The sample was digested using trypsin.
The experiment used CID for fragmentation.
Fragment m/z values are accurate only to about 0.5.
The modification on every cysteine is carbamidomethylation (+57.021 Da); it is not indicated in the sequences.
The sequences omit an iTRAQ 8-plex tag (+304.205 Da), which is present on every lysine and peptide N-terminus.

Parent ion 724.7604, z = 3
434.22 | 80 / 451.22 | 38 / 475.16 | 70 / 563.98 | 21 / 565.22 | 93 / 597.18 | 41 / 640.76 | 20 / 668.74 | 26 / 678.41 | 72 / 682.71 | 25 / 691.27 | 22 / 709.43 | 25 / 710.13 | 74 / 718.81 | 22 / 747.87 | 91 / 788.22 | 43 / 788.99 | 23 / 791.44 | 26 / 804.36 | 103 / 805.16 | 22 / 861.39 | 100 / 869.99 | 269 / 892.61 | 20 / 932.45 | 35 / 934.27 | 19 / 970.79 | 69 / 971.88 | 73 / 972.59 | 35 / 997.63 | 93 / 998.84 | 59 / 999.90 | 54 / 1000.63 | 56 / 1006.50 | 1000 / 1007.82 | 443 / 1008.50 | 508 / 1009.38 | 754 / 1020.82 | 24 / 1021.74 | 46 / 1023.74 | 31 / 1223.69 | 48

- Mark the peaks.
  451.22 = y1 | 563.98 = y7++ | 565.22 = y2 | 597.18 = b2 | 640.76 = b8++ | 678.41 = y3 | 691.27 = b9++ | 747.87 = b10++ | 791.44 = y4 | 804.36 = b11++ | 861.39 = b12++ | 869.99 = y12++ | 892.61 = y5 | 932.45 = b5-NH3 | 1223.69 = y8

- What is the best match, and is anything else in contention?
  EYPVRPAYTLLNK
ID confidence: very strong

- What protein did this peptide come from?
  Synaptobrevin homolog YKT6 (YKT6, P36015), residues 84 to 96.

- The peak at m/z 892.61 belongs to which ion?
  For m/z 892.61, the assignment is y5: the last 5 residues (TLLNK), charge 1+.

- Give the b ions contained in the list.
  b2, b8, b9, b10, b11 and b12.